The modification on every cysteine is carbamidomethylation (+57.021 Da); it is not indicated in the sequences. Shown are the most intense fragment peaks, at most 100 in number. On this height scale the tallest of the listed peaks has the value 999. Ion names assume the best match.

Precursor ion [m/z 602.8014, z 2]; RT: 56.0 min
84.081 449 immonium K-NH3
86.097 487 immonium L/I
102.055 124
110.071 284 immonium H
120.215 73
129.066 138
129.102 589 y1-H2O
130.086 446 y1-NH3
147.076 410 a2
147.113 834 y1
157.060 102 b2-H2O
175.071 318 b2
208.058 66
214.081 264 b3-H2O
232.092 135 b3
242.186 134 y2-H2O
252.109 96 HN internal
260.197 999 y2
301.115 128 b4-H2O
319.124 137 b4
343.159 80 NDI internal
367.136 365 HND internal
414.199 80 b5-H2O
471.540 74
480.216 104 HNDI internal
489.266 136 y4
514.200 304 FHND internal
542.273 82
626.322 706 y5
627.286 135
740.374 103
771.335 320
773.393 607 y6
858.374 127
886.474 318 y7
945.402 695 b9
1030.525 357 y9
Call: SSGSLFHNDIK
Conf.: secure, 99%
Alternative assignments: n/a
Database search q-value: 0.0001

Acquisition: The digestion used trypsin. Run on Q Exactive Plus.